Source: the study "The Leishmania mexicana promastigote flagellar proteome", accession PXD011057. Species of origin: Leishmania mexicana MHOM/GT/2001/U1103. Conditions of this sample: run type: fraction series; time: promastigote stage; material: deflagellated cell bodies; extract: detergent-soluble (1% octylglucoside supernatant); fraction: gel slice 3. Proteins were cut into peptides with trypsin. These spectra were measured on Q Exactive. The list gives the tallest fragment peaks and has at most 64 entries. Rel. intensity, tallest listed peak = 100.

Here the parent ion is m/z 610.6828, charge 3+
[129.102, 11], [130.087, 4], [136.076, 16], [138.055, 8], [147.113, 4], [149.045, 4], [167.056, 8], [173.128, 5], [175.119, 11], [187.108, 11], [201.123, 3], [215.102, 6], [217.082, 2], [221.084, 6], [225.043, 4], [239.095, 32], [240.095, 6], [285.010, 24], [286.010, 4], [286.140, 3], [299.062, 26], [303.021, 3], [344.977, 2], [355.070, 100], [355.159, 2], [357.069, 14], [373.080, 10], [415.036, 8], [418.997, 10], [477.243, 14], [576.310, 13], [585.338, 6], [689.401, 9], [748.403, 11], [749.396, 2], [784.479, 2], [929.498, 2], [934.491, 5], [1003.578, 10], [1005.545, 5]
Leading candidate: LKKSDIDEIVLVGGSTR
ID confidence: 90%
Chemical formula: C79H140N22O27
Intensity explained: 11%
Bonds covered: 5 of 16
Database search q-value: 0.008
Protein match: Glucose-regulated protein 78 (LMXM_28_1200, E9AZT9)
Species: Leishmania mexicana
Measured neutral mass: 1829.027 Da
Fragment assignments:
y1	175.12
y5	477.24
y6	576.31
y7	689.40
b8	929.50